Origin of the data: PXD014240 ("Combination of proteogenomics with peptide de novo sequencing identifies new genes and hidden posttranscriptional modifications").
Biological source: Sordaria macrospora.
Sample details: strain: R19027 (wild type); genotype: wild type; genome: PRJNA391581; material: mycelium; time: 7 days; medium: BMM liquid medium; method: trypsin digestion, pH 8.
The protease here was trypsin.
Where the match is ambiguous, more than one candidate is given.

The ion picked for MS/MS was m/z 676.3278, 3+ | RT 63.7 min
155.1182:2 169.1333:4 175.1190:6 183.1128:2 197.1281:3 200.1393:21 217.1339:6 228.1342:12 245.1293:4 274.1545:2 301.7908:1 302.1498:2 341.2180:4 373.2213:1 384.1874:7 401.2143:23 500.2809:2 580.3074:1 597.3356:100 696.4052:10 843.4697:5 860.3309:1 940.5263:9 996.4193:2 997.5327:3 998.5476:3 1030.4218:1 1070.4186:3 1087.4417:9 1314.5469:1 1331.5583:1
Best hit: NIIGDEGGGGC[+57.0215]GPFVPVPER, 0.99
Mods: carbamidomethylation on C11; Calculated monoisotopic mass: 2025.9578 Da; Intensity explained: 94%; Organism: Sordaria macrospora; Order not shown by the fragments: N1-I2, G4-C11, P18-E19
Labelled peaks: 597.34: y5+, 401.21: y3+, 200.14: a2+, 228.13: b2+, 696.41: y6+, 1087.44: b12+, 940.53: y8+, 384.19: y3-NH3+, 175.12: y1+, 217.13: internal PF-CO, 843.47: y7+, 245.13: internal PF, 341.22: b3+, 169.13: internal VP-CO, 1070.42: b12-NH3+, 997.53: y9+, 197.13: internal VP, 500.28: y4+, 302.15: internal GPF, 1331.56: b14+, 1030.42: b11+, 1314.55: b14-NH3+, 580.31: y5-NH3+